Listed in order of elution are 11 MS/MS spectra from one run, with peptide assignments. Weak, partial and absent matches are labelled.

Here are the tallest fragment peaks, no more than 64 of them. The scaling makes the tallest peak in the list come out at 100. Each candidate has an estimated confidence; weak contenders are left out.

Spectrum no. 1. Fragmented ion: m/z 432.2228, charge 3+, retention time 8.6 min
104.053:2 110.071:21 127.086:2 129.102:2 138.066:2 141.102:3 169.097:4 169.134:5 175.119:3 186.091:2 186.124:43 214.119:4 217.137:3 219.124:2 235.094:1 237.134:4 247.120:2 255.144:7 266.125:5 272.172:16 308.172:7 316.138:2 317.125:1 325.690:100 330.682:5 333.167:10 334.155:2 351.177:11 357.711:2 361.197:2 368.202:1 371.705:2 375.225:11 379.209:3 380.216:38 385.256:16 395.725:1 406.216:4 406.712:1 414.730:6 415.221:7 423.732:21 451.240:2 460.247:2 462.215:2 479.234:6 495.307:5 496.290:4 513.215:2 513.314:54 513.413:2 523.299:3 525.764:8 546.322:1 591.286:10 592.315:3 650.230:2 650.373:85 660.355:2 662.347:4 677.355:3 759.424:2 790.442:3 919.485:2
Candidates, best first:
#1 LMMEKTEREK	0.90
Error: +3.5 ppm | Bonds covered: 5 of 9
Fragment matches: 104.053 imm. M | 129.102 y1-H2O | 217.137 a2 | 395.725 y6^2 | 451.240 y7-H2O^2 | 460.247 y7^2 | 525.764 y8^2 | 591.286 y9^2 | 662.347 y5 | 790.442 y6 | 919.485 y7
Likely also present: NVHQIPR, charge 2, m/z 432.25; its peaks: 175.119 y1 | 214.119 b2 | 272.172 y2 | 351.177 b3 | 385.256 y3 | 479.234 b4 | 513.314 y4 | 650.373 y5

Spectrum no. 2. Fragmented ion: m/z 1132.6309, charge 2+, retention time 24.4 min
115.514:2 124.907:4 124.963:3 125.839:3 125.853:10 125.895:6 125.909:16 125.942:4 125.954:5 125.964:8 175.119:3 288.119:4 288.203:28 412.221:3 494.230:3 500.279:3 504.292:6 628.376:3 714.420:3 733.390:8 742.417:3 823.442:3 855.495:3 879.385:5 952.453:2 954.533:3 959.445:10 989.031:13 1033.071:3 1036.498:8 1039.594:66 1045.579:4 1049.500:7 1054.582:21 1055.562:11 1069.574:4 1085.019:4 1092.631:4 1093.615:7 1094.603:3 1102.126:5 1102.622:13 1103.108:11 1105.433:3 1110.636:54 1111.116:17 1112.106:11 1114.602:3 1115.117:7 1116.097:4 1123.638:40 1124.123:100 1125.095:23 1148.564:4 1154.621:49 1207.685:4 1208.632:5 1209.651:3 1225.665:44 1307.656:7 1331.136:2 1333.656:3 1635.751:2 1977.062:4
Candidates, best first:
#1 TVFRPLPLDDPTQRKPDIR	0.90
Error: +1.6 ppm | Bonds covered: 7 of 18
Fragment matches: 175.119 y1 | 288.203 y2 | 500.279 y4 | 504.292 b4 | 628.376 y5 | 989.031 b17^2 | 1039.594 b9 | 1045.579 b18^2 | 1092.631 y9-H2O | 1093.615 y9-NH3 | 1110.636 y9 | 1124.123 prec-NH3^2 | 1154.621 b10 | 1208.632 y10-NH3 | 1225.665 y10 | 1977.062 b17
Likely also present: TVGATVTSTNGQVGIGDNVSMEK, charge 2, m/z 1133.05; its peaks: 494.230 y4 | 879.385 y8 | 1049.500 y10 | 1148.564 y11

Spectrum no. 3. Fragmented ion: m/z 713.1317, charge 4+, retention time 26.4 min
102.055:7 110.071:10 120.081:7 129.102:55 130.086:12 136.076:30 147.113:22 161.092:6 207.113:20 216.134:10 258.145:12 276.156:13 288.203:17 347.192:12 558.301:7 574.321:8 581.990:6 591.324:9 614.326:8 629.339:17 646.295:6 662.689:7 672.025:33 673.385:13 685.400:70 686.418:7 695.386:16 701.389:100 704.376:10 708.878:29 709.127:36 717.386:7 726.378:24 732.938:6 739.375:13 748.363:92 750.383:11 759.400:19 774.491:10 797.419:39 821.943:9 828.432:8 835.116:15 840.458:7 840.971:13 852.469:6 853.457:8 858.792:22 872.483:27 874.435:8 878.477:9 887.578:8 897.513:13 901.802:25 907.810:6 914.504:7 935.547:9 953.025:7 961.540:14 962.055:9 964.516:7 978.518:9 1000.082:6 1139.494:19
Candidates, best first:
#1 RYELADQRRQSIVGVNQYVNLAEK	0.90
Error: +1.2 ppm | Bonds covered: 11 of 23
Fragment matches: 102.055 imm. E | 129.102 y1-H2O | 130.086 y1-NH3 | 136.076 imm. Y | 147.113 y1 | 258.145 y2-H2O | 276.156 y2 | 347.192 y3 | 558.301 b14^3 | 574.321 y5 | 591.324 b15^3 | 629.339 b16^3 | 672.025 b17^3 | 673.385 y6 | 701.389 y18^3 | 708.878 prec-NH3^4 | 709.127 prec-NH3^4 M+1 | 726.378 b18^3 | 748.363 b6 | 750.383 b12-NH3^2 | 759.400 b19^3 | 797.419 b20^3 | 828.432 b14-NH3^2 | 835.116 b21^3 | 858.792 b22^3 | 901.802 b23^3 | 964.516 y8

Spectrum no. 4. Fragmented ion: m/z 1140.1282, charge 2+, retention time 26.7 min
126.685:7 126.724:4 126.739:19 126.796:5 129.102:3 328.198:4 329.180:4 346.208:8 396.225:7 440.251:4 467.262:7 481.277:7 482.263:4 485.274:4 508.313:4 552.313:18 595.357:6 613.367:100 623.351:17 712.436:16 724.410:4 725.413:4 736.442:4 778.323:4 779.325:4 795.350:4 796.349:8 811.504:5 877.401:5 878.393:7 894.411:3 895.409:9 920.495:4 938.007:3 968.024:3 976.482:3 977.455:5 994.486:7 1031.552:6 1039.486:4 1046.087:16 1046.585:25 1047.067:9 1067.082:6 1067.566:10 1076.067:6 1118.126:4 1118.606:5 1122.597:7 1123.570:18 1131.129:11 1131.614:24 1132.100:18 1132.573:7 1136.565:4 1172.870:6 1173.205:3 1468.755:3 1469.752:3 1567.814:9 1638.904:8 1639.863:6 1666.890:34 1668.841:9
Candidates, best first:
#1 STPTLQTYYREKVVPGLQAK	0.90
Error: +4.3 ppm | Bonds covered: 7 of 19
Fragment matches: 129.102 y1-H2O | 328.198 y3-H2O | 329.180 y3-NH3 | 346.208 y3 | 396.225 internal-PGLQ | 440.251 internal-PTLQ | 467.262 internal-PGLQA | 482.263 b5-H2O | 613.367 y6 | 712.436 y7 | 811.504 y8 | 1031.552 b18^2 | 1046.087 y18^2 | 1046.585 y18^2 M+1 | 1067.082 b19^2 | 1131.129 prec-H2O^2 | 1131.614 prec-NH3^2 | 1468.755 b12 | 1469.752 b12 M+1 | 1567.814 b13 | 1666.890 b14

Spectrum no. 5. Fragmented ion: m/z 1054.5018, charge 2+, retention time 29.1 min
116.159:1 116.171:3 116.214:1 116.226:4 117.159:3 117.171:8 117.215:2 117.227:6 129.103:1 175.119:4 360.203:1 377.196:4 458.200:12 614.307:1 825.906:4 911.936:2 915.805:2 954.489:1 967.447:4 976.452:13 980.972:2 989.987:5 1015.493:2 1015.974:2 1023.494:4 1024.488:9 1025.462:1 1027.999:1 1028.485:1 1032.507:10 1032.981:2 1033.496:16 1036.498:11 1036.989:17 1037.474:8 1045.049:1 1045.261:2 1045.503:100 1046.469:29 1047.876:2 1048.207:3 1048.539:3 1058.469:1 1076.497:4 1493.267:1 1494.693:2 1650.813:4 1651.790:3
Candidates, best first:
#1 ERGDRWFEPTAGSLEAMR	0.90
Error: -0.7 ppm | Bonds covered: 7 of 17
Fragment matches: 175.119 y1 | 377.196 y3 | 458.200 b4 | 614.307 b5 | 825.906 y14^2 | 911.936 y16^2 | 967.447 b17^2 | 980.972 y17-H2O^2 | 989.987 y17^2 | 1015.493 y10-NH3 | 1032.507 y10 | 1045.503 prec-H2O^2 | 1058.469 b8-H2O | 1076.497 b8 | 1494.693 y13 | 1650.813 y14

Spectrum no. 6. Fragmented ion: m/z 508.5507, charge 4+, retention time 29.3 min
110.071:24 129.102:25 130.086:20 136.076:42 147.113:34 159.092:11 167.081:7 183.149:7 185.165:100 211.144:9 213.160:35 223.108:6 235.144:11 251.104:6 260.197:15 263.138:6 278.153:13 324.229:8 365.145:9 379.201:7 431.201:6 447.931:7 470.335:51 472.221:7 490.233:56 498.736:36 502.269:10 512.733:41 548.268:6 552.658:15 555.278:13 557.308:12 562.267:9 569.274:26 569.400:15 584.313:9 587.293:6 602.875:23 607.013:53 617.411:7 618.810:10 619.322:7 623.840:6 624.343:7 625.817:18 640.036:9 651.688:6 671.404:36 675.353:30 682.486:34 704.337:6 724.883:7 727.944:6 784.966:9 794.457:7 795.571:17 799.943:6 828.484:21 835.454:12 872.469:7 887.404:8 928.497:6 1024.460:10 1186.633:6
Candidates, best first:
#1 IVYSNLHGTGGHIIVPLLK	0.99
Error: +3.0 ppm | Bonds covered: 13 of 18
Fragment matches: 110.071 imm. H | 129.102 y1-H2O | 130.086 y1-NH3 | 136.076 imm. Y | 147.113 y1 | 183.149 internal-PL-CO | 185.165 a2 | 211.144 internal-PL | 213.160 b2 | 223.108 internal-YS-CO | 235.144 internal-VY-CO | 251.104 internal-YS | 260.197 y2 | 263.138 internal-VY | 324.229 internal-PLL | 365.145 internal-YSN | 470.335 y4 | 552.658 y16^3 | 569.400 y5 | 602.875 y12^2 | 607.013 y17^3 | 618.810 b12^2 | 640.036 y18^3 | 671.404 y13^2 | 675.353 b13^2 | 682.486 y6 | 727.944 y14^2 | 784.966 y15^2 | 795.571 y7 | 828.484 y16^2

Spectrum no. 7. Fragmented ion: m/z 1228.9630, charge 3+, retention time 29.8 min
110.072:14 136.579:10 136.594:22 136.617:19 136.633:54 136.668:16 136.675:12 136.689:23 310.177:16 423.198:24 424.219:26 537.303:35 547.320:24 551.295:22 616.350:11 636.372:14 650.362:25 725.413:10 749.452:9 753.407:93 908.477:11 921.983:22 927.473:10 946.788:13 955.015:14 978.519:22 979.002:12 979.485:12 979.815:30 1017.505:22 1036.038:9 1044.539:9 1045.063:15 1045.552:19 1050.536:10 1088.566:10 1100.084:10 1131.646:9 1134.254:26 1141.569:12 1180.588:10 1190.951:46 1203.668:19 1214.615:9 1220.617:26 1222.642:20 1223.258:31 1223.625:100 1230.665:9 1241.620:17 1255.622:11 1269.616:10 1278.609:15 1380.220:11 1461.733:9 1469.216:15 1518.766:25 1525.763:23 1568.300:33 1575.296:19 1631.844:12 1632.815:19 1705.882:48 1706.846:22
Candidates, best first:
#1 DGIHKVNYKADGVTYDREAFSSTPANVLVLNYK	0.90
Error: +2.4 ppm | Bonds covered: 12 of 32
Fragment matches: 110.072 imm. H | 310.177 y2 | 423.198 b4 | 424.219 y3 | 537.303 y4 | 551.295 b5 | 616.350 y11^2 | 636.372 y5 | 650.362 b6 | 749.452 y6 | 927.473 b8 | 955.015 y17^2 | 1222.642 y22^2 | 1223.625 b11-H2O | 1241.620 b11 | 1269.616 b23-NH3^2 | 1631.844 y29^2

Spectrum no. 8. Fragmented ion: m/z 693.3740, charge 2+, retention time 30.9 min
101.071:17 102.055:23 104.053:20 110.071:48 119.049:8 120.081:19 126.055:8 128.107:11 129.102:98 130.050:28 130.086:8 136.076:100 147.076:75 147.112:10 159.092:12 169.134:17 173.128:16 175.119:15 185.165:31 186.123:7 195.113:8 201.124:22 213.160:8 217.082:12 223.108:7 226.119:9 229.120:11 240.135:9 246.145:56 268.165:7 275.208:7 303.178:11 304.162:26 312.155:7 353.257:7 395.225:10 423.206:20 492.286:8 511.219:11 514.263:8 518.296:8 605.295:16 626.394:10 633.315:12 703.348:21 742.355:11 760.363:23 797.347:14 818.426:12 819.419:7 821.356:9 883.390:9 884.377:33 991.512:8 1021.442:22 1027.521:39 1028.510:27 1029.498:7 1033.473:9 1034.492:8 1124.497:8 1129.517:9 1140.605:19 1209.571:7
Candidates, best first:
#1 GDWKTTAPLGIVQ	0.90
Error: -1.2 ppm | Bonds covered: 4 of 12
Fragment matches: 101.071 imm. Q | 130.050 y1-NH3 | 147.076 y1 | 159.092 imm. W | 229.120 y2-NH3 | 246.145 y2 | 268.165 internal-PLG | 514.263 b10^2 | 626.394 y6 | 742.355 b7-H2O | 760.363 b7 | 1027.521 b10 | 1140.605 b11

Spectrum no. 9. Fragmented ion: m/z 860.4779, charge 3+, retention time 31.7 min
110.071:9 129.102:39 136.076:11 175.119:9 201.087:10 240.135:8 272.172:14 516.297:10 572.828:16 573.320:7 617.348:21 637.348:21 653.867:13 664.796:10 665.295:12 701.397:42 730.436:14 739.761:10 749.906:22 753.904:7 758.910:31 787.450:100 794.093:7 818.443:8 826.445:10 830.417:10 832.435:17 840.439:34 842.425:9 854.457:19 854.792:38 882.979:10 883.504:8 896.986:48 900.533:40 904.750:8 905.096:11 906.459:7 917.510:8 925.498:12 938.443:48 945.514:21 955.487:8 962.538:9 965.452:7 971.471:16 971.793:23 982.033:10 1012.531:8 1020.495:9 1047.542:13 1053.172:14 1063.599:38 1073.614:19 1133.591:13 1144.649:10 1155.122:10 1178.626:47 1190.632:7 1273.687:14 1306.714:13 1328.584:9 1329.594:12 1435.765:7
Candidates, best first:
#1 YAELRAQLKAEKDYIGLTMLPR	0.99
Error: +6.9 ppm | Bonds covered: 14 of 21
Fragment matches: 136.076 imm. Y | 175.119 y1 | 201.087 internal-AE | 272.172 y2 | 516.297 y4 | 572.828 b10^2 | 617.348 y5 | 637.348 b11^2 | 653.867 y11^2 | 701.397 b12^2 | 730.436 y6 | 749.906 b13-H2O^2 | 753.904 y13^2 | 758.910 b13^2 | 787.450 y7 | 832.435 b7 | 840.439 b14^2 | 854.792 prec-NH3^3 | 883.504 y8-NH3 | 896.986 b15^2 | 900.533 y8 | 925.498 b16^2 | 945.514 b8 | 982.033 b17^2 | 1063.599 y9 | 1073.614 b9 | 1144.649 b10 | 1178.626 y10 | 1273.687 b11 | 1306.714 y11 | 1435.765 y12

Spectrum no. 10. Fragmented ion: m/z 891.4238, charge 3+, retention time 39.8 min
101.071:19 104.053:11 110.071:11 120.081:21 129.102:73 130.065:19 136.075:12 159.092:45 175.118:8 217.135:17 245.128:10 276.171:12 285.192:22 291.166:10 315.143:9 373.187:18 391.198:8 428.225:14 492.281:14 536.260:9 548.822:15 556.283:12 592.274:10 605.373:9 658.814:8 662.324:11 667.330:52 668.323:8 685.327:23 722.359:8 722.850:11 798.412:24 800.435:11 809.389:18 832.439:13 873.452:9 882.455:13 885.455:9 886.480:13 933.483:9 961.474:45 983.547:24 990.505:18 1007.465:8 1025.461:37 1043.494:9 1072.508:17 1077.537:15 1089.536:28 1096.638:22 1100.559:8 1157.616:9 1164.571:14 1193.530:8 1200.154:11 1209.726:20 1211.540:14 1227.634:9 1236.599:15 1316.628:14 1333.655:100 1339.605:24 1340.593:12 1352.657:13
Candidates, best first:
#1 FKDSMSITDWQPFQYLEQHGSK	0.99
Error: +4.4 ppm | Bonds covered: 14 of 21
Fragment matches: 101.071 imm. Q | 104.053 imm. M | 110.071 imm. H | 120.081 imm. F | 129.102 y1-H2O | 136.075 imm. Y | 159.092 imm. W | 217.135 internal-PF-CO | 245.128 internal-PF | 276.171 b2 | 291.166 y3 | 315.143 internal-WQ | 373.187 b3-H2O | 391.198 b3 | 428.225 y4 | 536.260 y9-H2O^2 | 556.283 y5 | 658.814 y11-NH3^2 | 667.330 y11^2 | 685.327 y6 | 722.359 y12-H2O^2 | 722.850 y12-NH3^2 | 798.412 y7 | 809.389 b7 | 961.474 y8 | 1025.461 b9 | 1072.508 y9-NH3 | 1089.536 y9 | 1193.530 b10-H2O | 1211.540 b10 | 1236.599 y10 | 1316.628 y11-NH3 | 1333.655 y11 | 1339.605 b11
Likely also present: RILLTEQEILLSTSSGTGLMEGAVR, charge 3, m/z 892.16; its peaks: 175.118 y1 | 832.439 y8 | 933.483 y9 | 983.547 b8 | 990.505 y10 | 1077.537 y11 | 1096.638 b9 | 1164.571 y12 | 1209.726 b10

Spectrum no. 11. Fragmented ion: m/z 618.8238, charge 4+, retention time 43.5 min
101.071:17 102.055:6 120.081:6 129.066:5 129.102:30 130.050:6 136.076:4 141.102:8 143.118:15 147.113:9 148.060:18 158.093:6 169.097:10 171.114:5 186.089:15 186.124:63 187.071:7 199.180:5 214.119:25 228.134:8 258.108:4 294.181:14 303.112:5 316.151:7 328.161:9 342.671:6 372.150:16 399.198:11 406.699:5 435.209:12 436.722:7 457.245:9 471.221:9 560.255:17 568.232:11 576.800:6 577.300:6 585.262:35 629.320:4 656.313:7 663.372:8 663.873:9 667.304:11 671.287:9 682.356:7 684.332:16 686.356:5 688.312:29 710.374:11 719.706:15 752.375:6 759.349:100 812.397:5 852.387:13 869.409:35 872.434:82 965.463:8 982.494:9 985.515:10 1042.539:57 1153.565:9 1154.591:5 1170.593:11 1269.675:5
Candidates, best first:
#1 GKDAYQHLTDKIMDAIRSLPAE	0.60
#2 something unlisted	0.40
Fragment matches: 101.071 imm. Q | 102.055 imm. E | 130.050 y1-H2O | 136.076 imm. Y | 148.060 y1 | 169.097 b2-NH3 | 186.124 b2 | 316.151 y3 | 629.320 b11^2 | 663.372 y12-H2O^2 | 663.873 y12-H2O^2 M+1 | 719.706 b19^3 | 1042.539 y18-NH3^2 | 1154.591 b21-NH3^2
Likely also present: NVNAGEVQGLLAQCYFK, charge 3, m/z 618.65; its peaks: 147.113 y1 | 214.119 b2 | 294.181 y2 | 328.161 b3 | 399.198 b4 | 457.245 y3 | 560.255 y4 | 585.262 b6 | 684.332 b7 | 688.312 y5 | 759.349 y6 | 869.409 b9 | 872.434 y7 | 982.494 b10 | 985.515 y8 | 1170.593 y10

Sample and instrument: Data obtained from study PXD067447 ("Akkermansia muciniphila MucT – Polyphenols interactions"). Origin (species): Akkermansia muciniphila ATCC BAA-835. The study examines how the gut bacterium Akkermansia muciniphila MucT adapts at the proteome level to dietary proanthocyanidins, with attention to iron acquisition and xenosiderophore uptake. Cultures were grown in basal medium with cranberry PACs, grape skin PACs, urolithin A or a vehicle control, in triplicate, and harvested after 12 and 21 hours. The sample: strain: MucT (ATCC BAA-835); material: cells; medium: basal medium; treatment: vehicle control; time: 21 h. Digest: trypsin. Which instrument and fragmentation? Orbitrap Exploris 480 and HCD.